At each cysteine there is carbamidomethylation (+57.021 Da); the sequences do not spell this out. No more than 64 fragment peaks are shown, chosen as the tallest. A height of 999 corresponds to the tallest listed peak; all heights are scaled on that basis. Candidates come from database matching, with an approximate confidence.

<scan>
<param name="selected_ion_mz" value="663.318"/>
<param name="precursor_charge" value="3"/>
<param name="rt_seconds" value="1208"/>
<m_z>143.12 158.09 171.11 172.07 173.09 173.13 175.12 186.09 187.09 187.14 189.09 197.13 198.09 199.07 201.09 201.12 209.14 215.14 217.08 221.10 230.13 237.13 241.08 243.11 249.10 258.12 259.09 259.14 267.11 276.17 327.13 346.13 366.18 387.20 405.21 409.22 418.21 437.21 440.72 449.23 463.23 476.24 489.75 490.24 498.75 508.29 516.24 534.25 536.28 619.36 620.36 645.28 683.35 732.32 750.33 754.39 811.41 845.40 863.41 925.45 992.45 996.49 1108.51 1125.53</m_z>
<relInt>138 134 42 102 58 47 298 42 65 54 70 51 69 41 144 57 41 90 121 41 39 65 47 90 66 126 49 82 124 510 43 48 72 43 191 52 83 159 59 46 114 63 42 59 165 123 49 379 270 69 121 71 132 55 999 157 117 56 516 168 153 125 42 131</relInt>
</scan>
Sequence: GIEHVFAGNAELSEEETR
Confidence: confident, 99%
Mods: none; Theoretical neutral mass: 1986.9283 Da; Explained intensity: 87%; Neutral mass: 1986.932 Da; Order not shown by the fragments: G1-I2, E3-H4, S13-E14
Assigned peaks:
- y6, 750.33
- y7, 863.41
- y2, 276.17
- y4, 534.25
- y1, 175.12
- b5, 536.28
- y3, 405.21
- b9, 925.45
- b10++, 498.75
- b4, 437.21
- b7, 754.39
- y8, 992.45
- int AE, 201.09
- a2, 143.12
- y1-NH3, 158.09
- b6, 683.35
- b11, 1125.53
- b10, 996.49
- int EH, 267.11
- a5, 508.29
- int SE, 217.08
- b8, 811.41
- b9++, 463.23
- int GN, 172.07
- int AGN, 243.11
- y2-NH3, 259.14
- int EHV, 366.18
- y5-H2O, 645.28
- int SE-CO, 189.09
- int EH-H2O, 249.10
- int HV, 237.13
- b10-NH3++, 490.24
- int AE-CO, 173.09
- int LS, 201.12
- y7-H2O, 845.40
- y6-H2O, 732.32
- a4, 409.22
- int EE, 259.09
- y4-H2O, 516.24
- int SEE, 346.13
- int EE-H2O, 241.08
- int LS-CO, 173.13
- y3-H2O, 387.20
- int NA, 186.09
- b2, 171.11
- b11-NH3, 1108.51
- b10-H2O++, 489.75
- int SE-H2O, 199.07
- int HV-CO, 209.14

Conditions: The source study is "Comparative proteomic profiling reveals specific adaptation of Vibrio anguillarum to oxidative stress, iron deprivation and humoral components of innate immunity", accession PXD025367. Organism: Vibrio anguillarum. The protease used was trypsin. Data were collected with HCD fragmentation on Q Exactive.